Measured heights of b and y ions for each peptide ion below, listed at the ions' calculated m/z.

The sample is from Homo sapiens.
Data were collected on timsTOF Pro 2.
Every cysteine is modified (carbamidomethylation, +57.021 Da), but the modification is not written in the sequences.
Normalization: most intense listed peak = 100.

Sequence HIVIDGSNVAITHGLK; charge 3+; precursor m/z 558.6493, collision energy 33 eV
317.218	45	y3+
334.708	47	y6++
350.219	25	b3+
361.695	51	b7++
454.277	38	y4+
463.303	43	b4+
555.325	35	y5+
560.311	100	b11++
578.330	18	b5+
635.351	53	b6+
668.409	37	y6+
707.875	50	b14++
722.383	43	b7+
739.446	47	y7+
764.418	37	b15++
836.426	37	b8+
838.515	53	y8+
1006.532	29	b10+
1096.611	14	y11+

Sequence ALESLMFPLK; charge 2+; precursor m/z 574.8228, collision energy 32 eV
357.250	58	y3+
504.318	49	y4+
635.359	21	y5+
748.443	47	y6+
835.475	25	y7+
964.517	100	y8+

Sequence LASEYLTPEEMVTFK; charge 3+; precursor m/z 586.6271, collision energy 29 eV
395.229	49	y3+
490.742	72	y8++
494.297	45	y4+
541.265	100	y9++
564.266	55	b5+
625.338	88	y5+
677.350	63	b6+
754.380	37	y6+
980.476	43	y8+
1081.523	53	y9+